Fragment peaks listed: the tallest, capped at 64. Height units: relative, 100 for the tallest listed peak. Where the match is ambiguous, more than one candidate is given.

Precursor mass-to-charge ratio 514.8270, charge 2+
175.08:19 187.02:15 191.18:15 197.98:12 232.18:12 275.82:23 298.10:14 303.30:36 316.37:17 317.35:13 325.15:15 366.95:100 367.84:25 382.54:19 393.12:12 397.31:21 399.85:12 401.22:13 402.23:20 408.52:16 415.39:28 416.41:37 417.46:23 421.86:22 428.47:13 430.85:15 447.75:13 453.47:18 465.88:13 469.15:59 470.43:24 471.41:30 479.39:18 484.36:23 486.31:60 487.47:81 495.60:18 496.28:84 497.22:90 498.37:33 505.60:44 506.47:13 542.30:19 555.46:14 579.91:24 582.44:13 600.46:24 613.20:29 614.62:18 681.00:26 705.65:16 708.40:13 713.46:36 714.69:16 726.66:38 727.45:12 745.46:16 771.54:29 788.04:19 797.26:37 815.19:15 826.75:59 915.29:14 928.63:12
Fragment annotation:
  175.08 y1 or a2
  232.18 y2
  303.30 y3
  316.37 b3
  416.41 y4
  470.43 y5-NH3
  487.47 y5
  505.60 precursor-H2O^2
  542.30 b5
  600.46 y6
  713.46 y7
  726.66 b7
  826.75 y8
Suggested sequence: TTLLLALAGR
Certainty: 0.99
Modified residues: none
Elemental formula: C46H85N13O13
Backbone bonds with an ion: 7 of 9
Order taken from the database: G9-R10

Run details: The sample was sourced from Oryza sativa. Sample details: material: undifferentiated cultured cells; extract: tryptic digest. Digestion: trypsin. The measurements were made on LTQ Orbitrap. The fragment scans are low resolution (about ±0.5 m/z).